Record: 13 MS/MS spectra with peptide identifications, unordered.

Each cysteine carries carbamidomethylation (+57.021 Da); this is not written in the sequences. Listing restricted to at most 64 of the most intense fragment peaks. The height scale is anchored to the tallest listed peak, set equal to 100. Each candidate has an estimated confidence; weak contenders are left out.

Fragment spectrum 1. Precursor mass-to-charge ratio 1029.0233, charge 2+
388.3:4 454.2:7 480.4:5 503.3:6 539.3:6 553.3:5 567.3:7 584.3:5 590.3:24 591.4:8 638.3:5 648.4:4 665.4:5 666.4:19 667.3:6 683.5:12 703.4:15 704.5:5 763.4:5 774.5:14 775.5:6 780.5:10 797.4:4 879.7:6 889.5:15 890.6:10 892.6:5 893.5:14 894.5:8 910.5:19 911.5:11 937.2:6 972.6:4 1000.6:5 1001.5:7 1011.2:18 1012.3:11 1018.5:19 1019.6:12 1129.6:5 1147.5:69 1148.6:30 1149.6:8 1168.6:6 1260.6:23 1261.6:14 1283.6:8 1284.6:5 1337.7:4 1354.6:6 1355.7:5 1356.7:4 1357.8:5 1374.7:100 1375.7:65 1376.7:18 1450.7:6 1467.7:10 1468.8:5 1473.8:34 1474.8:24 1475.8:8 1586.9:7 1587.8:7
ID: IADGNLVNIEEDALSDIQK
Probability correct: 99%
Close rivals: none found
Labelled peaks: y3 at 388.3, b5-NH3 at 454.2, y4 at 503.3, b6-NH3 at 567.3, b6 at 584.3, y5 at 590.3, y5 13C at 591.4, b7-H2O at 665.4, b7-NH3 at 666.4, b7-NH3 13C at 667.3, b7 at 683.5, y6 at 703.4, y6 13C at 704.5, y7 at 774.5, y7 13C at 775.5, b8-NH3 at 780.5, b8 at 797.4, y16²⁺ at 879.7, y8 at 889.5, y8 13C at 890.6, b9-H2O at 892.6, b9-NH3 at 893.5, b9-NH3 13C at 894.5, b9 at 910.5, b9 13C at 911.5, y17²⁺ at 937.2, y18²⁺ at 972.6, y9-H2O at 1000.6, y9-NH3 at 1001.5, y9 at 1018.5, y9 13C at 1019.6, y10-H2O at 1129.6, y10 at 1147.5, y10 13C at 1148.6, b11 at 1168.6, y11 at 1260.6, y11 13C at 1261.6, b12 at 1283.6, b12 13C at 1284.6, b13-NH3 at 1337.7, b13 at 1354.6, b13 13C at 1355.7, y12 at 1374.7, y12 13C at 1375.7, b14-NH3 at 1450.7, b14 at 1467.7, b14 13C at 1468.8, y13 at 1473.8, y13 13C at 1474.8, y14 at 1586.9, y14 13C at 1587.8

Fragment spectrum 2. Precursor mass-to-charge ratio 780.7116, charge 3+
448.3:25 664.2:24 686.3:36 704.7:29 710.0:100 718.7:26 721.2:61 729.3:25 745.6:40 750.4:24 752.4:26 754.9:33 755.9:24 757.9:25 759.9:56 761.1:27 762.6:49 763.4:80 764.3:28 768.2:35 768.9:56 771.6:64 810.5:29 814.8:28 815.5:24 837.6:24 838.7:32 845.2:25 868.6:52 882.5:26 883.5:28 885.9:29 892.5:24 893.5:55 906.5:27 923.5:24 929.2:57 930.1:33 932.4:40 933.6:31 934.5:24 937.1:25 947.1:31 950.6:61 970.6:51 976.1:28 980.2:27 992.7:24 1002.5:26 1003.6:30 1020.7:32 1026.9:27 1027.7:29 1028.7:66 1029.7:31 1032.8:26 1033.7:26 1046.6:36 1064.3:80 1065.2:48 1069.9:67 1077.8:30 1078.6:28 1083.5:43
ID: SVTIGDTLFDIWDVGGSELCR
Probability correct: 90%
Close rivals: none found
Labelled peaks: y3 at 448.3, y5 at 664.2, y6 at 721.2, b15²⁺ at 810.5, b17²⁺ at 882.5, a9 at 906.5, b18²⁺ at 947.1, y17²⁺ at 970.6, b19²⁺ at 1003.6, y18²⁺ at 1026.9, y19²⁺ at 1077.8, b20²⁺ at 1083.5

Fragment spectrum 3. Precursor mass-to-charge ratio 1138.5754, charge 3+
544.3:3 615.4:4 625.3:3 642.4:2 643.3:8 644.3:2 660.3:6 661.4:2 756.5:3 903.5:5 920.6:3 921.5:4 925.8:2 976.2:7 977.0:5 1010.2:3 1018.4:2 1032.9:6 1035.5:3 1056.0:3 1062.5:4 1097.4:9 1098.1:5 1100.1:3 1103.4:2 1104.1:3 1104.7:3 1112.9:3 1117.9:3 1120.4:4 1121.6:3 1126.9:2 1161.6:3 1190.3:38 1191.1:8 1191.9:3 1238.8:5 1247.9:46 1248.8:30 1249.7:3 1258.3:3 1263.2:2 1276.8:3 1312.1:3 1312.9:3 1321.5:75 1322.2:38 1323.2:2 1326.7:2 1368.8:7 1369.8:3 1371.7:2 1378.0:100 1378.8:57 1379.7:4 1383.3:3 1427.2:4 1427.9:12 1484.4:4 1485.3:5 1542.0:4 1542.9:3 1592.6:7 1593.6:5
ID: VMTDNVLFDGEEITATIEESSLVGAVASKPYK
Probability correct: 90%
Close rivals: none found
Labelled peaks: b6-NH3 at 643.3, b6-NH3 13C at 644.3, b6 at 660.3, b6 13C at 661.4, y19²⁺ at 976.2, b9-NH3 at 1018.4, b9 at 1035.5, y21²⁺ at 1097.4, b20²⁺ at 1098.1, y22²⁺ at 1161.6, y23²⁺ at 1190.3, y24²⁺ or b23²⁺ at 1247.9, y25²⁺ at 1321.5, y26²⁺ at 1378.0, y28²⁺ at 1484.4

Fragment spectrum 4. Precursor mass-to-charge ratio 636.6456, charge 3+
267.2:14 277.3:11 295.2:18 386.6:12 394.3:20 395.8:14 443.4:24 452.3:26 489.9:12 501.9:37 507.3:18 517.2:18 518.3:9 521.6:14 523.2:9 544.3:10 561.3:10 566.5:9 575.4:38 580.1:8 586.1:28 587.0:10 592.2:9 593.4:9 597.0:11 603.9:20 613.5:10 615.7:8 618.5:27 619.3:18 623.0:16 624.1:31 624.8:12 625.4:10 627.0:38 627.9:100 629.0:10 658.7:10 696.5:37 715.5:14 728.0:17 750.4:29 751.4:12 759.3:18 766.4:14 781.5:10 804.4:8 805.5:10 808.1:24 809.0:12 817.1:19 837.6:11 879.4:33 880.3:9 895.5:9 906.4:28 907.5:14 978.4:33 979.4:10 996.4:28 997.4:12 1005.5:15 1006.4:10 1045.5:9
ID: HNGDHQTIVFLEPGESK
Probability correct: 90%
Close rivals: none found
Labelled peaks: b7²⁺ at 395.8, b8²⁺ at 452.3, b9²⁺ at 501.9, y5 at 517.2, b5 at 561.3, b10²⁺ at 575.4, b12²⁺ at 696.5, y7 at 759.3, y8 at 906.4, y8 13C at 907.5, y9 at 1005.5, y9 13C at 1006.4

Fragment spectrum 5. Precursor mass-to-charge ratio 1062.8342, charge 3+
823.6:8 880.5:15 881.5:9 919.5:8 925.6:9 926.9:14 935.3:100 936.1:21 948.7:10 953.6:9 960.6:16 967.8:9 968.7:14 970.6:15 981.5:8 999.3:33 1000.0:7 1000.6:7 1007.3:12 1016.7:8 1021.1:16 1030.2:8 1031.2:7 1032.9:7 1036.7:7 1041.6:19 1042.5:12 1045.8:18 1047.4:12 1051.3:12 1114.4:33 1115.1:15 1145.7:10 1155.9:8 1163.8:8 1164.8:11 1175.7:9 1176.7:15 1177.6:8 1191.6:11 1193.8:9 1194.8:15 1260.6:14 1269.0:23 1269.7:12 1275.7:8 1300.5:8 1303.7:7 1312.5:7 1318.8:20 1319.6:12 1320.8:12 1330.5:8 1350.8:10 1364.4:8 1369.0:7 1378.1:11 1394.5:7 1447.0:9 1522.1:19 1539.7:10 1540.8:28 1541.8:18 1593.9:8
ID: ESPSSYPIVVMGAPGFSNNDGTVGAMGIFER
Probability correct: 90%
Close rivals: none found
Labelled peaks: y7 at 823.6, y8 at 880.5, y8 13C at 881.5, y18²⁺ at 935.3, b9 at 960.6, y19²⁺ at 970.6, y20²⁺ at 999.3, b20-H2O²⁺ at 1016.7, b10-H2O at 1041.6, b10-H2O 13C at 1042.5, y22²⁺ at 1114.4, y23²⁺ at 1163.8, y25²⁺ at 1269.0, b27²⁺ at 1312.5, b13 at 1318.8, b13 13C at 1319.6, b28²⁺ at 1369.0

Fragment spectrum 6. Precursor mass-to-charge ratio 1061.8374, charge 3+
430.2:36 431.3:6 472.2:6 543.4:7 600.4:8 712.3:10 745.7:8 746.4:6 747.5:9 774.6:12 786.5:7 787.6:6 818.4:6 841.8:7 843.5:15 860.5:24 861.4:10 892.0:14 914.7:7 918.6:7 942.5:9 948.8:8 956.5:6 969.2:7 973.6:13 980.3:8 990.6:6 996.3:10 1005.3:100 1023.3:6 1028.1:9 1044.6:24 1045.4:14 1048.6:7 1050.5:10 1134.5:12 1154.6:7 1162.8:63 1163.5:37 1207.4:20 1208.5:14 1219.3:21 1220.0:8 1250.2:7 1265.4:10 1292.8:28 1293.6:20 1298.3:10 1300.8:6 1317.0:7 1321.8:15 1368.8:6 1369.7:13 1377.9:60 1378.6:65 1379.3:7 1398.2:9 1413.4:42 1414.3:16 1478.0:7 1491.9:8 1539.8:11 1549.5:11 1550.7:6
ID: FQNPIFIGQGNDAFSGPSVEEYDQIPADK
Probability correct: 90%
Close rivals: none found
Labelled peaks: y4 at 430.2, y4 13C at 431.3, y5 at 543.4, b5 at 600.4, y13²⁺ at 745.7, b6 at 747.5, y14²⁺ at 774.6, y7 at 786.5, b7 at 860.5, b7 13C at 861.4, b20-H2O²⁺ at 1044.6, y21²⁺ at 1134.5, y22²⁺ at 1162.8, y10 at 1207.4, y10 13C at 1208.5, y23²⁺ at 1219.3, y24²⁺ at 1292.8, b25²⁺ at 1377.9, y26²⁺ at 1398.2, b14 at 1549.5

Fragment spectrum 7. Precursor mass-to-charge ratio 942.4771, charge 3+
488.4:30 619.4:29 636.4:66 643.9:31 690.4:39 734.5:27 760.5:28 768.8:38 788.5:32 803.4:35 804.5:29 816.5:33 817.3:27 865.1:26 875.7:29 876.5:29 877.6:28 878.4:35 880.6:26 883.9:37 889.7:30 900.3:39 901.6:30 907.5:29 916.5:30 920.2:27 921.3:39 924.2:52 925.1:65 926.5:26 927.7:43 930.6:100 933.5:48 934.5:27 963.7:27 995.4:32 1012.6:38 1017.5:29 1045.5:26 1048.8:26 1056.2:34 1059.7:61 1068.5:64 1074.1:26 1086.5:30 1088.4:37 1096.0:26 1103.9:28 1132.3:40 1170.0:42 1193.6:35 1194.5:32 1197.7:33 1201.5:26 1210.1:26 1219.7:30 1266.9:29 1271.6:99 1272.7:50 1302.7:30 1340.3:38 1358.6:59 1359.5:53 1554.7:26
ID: GTPLFKVDDETTYSPEELLAMVLEK
Probability correct: 90%
Close rivals: none found
Labelled peaks: y4 at 488.4, y5 at 619.4, y11²⁺ at 636.4, y6 at 690.4, b13²⁺ at 734.5, y7 at 803.4, y23³⁺ at 889.7, y8 at 916.5, y9 at 1045.5, b19²⁺ at 1068.5, b20²⁺ at 1103.9, b21²⁺ at 1170.0, b22-H2O²⁺ at 1210.1, y11 at 1271.6, y11 13C at 1272.7, b24²⁺ at 1340.3, y12 at 1358.6, y12 13C at 1359.5, b14 at 1554.7

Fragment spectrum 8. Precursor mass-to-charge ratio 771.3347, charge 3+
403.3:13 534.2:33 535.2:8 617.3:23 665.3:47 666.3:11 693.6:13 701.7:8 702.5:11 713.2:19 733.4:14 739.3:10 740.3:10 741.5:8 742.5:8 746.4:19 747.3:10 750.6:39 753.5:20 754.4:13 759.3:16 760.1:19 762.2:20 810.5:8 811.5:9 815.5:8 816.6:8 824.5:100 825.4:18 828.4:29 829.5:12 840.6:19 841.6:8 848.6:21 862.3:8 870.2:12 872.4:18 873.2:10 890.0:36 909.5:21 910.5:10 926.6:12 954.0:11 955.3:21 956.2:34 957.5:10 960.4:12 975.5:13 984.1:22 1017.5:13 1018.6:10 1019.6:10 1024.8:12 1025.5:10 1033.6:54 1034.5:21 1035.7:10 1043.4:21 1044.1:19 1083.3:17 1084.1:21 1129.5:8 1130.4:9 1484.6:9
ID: FVVDGVEYSCAEQYMMQQK
Probability correct: 90%
Close rivals: none found
Labelled peaks: y3 at 403.3, y4 at 534.2, y4 13C at 535.2, b6 at 617.3, y5 at 665.3, y5 13C at 666.3, y11²⁺ at 702.5, b7 at 746.4, b7 13C at 747.3, y6-H2O at 810.5, b14-H2O²⁺ at 815.5, b14²⁺ at 824.5, y6 at 828.4, y6 13C at 829.5, y13²⁺ at 848.6, b15²⁺ at 890.0, b8 at 909.5, b8 13C at 910.5, y15²⁺ at 926.6, b16²⁺ at 955.3, y7 at 956.2, y16²⁺ at 984.1, y17²⁺ at 1033.6, y18²⁺ or b18²⁺ at 1083.3, b13 at 1484.6

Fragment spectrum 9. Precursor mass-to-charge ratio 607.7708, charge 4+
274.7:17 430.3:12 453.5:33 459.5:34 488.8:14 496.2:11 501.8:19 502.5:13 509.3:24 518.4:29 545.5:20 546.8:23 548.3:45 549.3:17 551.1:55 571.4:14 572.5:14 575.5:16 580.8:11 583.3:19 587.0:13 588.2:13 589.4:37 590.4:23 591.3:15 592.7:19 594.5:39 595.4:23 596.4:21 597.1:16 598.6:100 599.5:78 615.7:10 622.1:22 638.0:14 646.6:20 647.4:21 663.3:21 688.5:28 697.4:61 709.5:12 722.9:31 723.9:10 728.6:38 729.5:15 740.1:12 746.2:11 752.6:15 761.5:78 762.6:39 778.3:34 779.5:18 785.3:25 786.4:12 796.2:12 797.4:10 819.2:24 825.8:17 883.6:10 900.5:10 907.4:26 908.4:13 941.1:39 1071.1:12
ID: REDGNKEFDNSTQEDDPYLR
Probability correct: 90%
Close rivals: none found
Labelled peaks: y4²⁺ at 274.7, b8²⁺ at 488.8, y8²⁺ at 518.4, y4 at 548.3, y4 13C at 549.3, b14³⁺ at 551.1, b15³⁺ at 589.4, y5 at 663.3, b12²⁺ at 697.4, b13²⁺ at 761.5, y6 at 778.3, b14²⁺ at 825.8, b15²⁺ at 883.6, y7 at 907.4, y7 13C at 908.4, b16²⁺ at 941.1, b18²⁺ at 1071.1

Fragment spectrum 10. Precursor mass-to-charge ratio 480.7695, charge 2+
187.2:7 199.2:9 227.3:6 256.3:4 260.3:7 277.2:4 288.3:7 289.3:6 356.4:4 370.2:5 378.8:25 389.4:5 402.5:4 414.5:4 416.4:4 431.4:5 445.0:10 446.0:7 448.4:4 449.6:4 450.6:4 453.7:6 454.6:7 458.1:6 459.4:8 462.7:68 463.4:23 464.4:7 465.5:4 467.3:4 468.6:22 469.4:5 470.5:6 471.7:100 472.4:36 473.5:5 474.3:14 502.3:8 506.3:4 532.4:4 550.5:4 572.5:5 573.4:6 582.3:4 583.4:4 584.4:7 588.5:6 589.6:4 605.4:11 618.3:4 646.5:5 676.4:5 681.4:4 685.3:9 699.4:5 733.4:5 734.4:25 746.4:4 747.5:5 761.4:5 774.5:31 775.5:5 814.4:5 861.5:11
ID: VSSNALEIK
Probability correct: 99%
Close rivals: none found
Labelled peaks: b2 at 187.2, b3-H2O at 256.3, y2 at 260.3, b4-H2O at 370.2, y7-H2O²⁺ at 378.8, y3 at 389.4, b5 at 459.4, precursor-H2O²⁺ at 471.7, y4 at 502.3, b6 at 572.5, y5 at 573.4, y7 at 774.5, y7 13C at 775.5, b8 at 814.4, y8 at 861.5

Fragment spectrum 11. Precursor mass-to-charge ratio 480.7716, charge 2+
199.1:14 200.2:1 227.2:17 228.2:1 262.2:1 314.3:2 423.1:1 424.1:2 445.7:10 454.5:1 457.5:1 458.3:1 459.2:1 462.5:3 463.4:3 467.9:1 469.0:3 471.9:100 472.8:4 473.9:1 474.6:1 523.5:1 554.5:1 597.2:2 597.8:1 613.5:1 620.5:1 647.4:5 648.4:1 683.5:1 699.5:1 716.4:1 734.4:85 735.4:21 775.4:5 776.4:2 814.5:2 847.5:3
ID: ILSGSQIDK
Probability correct: 99%
Close rivals: none found
Labelled peaks: a2 at 199.1, b2 at 227.2, b3 at 314.3, precursor-H2O²⁺ at 471.9, y6 at 647.4, y6 13C at 648.4, y7 at 734.4, y7 13C at 735.4, b8 at 814.5, y8 at 847.5

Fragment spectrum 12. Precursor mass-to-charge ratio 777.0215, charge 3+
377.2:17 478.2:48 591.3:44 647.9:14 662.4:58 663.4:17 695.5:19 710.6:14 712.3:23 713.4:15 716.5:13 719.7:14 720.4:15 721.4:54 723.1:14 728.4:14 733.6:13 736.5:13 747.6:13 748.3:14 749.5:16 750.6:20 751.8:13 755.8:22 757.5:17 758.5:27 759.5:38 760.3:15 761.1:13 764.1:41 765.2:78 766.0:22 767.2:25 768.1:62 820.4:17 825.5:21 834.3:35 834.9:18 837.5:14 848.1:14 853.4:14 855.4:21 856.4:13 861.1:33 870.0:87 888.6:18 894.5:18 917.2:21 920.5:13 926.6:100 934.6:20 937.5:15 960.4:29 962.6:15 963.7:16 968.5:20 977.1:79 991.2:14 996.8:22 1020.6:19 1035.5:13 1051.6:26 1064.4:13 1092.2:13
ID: NLSM(ox)KDDDETEM(ox)IIALTSDR
Probability correct: 99%
Close rivals: none found
Labelled peaks: y3 at 377.2, y4 at 478.2, y5 at 591.3, b11²⁺ at 647.9, y6 at 662.4, y6 13C at 663.4, b12²⁺ at 721.4, b7 at 820.4, b14²⁺ at 834.3, b15²⁺ at 870.0, y8 at 888.6, b16²⁺ at 926.6, y16²⁺ at 934.6, b17²⁺ at 977.1, b18²⁺ at 1020.6, y9 at 1035.5, y18²⁺ at 1051.6, b9 at 1064.4

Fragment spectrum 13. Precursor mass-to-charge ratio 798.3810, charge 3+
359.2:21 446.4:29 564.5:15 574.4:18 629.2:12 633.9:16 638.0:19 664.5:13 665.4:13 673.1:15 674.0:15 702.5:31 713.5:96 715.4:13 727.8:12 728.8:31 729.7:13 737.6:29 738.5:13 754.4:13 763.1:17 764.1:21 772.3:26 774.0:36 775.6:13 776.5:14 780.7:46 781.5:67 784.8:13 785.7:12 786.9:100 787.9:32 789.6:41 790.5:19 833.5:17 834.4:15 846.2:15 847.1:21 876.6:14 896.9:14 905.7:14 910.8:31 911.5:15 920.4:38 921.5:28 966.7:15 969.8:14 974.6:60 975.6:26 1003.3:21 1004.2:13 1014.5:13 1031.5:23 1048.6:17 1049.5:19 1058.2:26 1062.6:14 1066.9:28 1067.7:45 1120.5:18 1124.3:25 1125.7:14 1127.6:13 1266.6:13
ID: IHTESFGNQLFAQSMQQGQNK
Probability correct: 99%
Close rivals: none found
Labelled peaks: y4 at 446.4, b10²⁺ at 564.5, y5 at 574.4, y11²⁺ at 633.9, b11²⁺ at 638.0, b12-H2O²⁺ at 664.5, y6 at 702.5, b6 at 715.4, b13²⁺ at 737.6, y13²⁺ or b7-H2O at 754.4, b7 at 772.3, b14²⁺ at 780.7, y7 at 833.5, b16²⁺ at 910.8, y8 at 920.4, y8 13C at 921.5, b17²⁺ at 974.6, b18²⁺ at 1003.3, b9 at 1014.5, y9-NH3 at 1031.5, y9 at 1048.6, b19-H2O²⁺ at 1058.2, b20²⁺ at 1124.3, b10 at 1127.6, y11 at 1266.6

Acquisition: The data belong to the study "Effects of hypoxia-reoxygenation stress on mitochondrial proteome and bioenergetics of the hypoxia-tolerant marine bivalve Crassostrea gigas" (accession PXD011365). Taxonomy: Magallana gigas. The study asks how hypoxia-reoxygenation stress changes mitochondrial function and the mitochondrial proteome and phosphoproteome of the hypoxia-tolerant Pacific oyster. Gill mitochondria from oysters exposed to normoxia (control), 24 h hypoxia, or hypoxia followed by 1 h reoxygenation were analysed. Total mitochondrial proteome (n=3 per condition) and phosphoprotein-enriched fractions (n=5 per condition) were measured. Digestion was done with trypsin. Fragments were measured at unit resolution, so match them within 0.5 m/z.